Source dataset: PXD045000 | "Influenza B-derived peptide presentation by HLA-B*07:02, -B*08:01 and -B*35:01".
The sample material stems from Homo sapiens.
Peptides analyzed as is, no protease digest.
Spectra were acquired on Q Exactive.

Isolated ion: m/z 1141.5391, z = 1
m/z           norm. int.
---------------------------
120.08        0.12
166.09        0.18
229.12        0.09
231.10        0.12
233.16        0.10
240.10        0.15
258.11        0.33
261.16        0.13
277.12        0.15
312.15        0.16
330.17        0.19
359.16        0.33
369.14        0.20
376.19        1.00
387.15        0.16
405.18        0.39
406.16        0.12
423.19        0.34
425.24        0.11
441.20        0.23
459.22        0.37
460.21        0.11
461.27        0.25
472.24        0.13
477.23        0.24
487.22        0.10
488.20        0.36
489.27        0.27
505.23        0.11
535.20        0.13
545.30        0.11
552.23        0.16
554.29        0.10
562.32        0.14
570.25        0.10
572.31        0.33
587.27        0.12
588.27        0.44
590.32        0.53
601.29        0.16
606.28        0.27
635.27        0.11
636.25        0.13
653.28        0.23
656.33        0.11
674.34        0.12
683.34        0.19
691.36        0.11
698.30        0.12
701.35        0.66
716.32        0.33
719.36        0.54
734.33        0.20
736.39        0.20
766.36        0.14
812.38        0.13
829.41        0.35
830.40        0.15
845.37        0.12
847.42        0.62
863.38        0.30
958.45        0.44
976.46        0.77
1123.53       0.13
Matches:
- FLDLTEQEF | 99%
PTMs: none
Theoretical neutral mass: 1140.5339 Da
Error: -1.8 ppm
Matched intensity: 72%
Bond coverage: 7 of 8
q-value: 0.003
Protein match: Eukaryotic translation initiation factor 3 subunit L (EIF3L, Q9Y262)
Residues: 478-486
Taxon: Homo sapiens
Stretches of unproven order: F1-L2
Peak identities: y1 166.09 | int LD 229.12 | int TE 231.10 | a2 233.16 | int EQ-H2O 240.10 | int EQ 258.11 | b2 261.16 | y2-H2O 277.12 | int DLT-H2O 312.15 | int DLT 330.17 | int TEQ 359.16 | int EQE-H2O 369.14 | b3 376.19 | int EQE 387.15 | y3-H2O 405.18 | y3 423.19 | a4 461.27 | int LTEQ 472.24 | int TEQE 488.20 | b4 489.27 | y4-NH3 535.20 | y4 552.23 | a5 562.32 | b5-H2O 572.31 | b5 590.32 | y5-H2O 635.27 | y5-NH3 636.25 | y5 653.28 | a6 691.36 | b6-H2O 701.35 | b6 719.36 | y6 766.36 | b7-H2O 829.41 | b7-NH3 830.40 | b7 847.42 | y7-H2O 863.38 | b8-H2O 958.45 | b8 976.46 | prec-H2O 1123.53